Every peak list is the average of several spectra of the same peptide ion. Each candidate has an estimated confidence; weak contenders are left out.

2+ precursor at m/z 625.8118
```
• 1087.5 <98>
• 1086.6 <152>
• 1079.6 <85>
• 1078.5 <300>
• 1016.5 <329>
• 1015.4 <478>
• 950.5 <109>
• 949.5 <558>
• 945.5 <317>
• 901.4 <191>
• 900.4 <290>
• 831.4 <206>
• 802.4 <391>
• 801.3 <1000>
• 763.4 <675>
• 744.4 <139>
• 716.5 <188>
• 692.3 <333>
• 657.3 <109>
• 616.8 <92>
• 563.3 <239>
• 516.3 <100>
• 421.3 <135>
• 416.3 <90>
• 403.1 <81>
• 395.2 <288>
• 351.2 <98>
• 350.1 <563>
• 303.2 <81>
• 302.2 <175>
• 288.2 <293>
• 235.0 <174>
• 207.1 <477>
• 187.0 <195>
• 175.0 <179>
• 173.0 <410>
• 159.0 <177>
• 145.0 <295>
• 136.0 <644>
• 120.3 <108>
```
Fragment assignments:
145.0: a2+
159.0: imm(W)
173.0: b2+
175.0: y1+
302.2: b3+
416.3: y3+
563.3: y4+
616.8: prec-H2O++
692.3: y5+
763.4: y6+
949.5: y7+
950.5: y7+ iso1
1078.5: y8+
1079.6: y8+ iso1
Putative peptide: TAEWAEFLQR, confident
Modifications: none; Formula: C57H83N15O17; Monoisotopic mass: 1249.6091 Da; Matched intensity: 34%; Bond coverage: 7 of 9; Species: Escherichia coli; Order not shown by the fragments: T1-A2, L8-Q9

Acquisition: The sample was sourced from Escherichia coli. The fragmentation method was HCD. Fragment masses are of low resolution, good to about 0.5 m/z.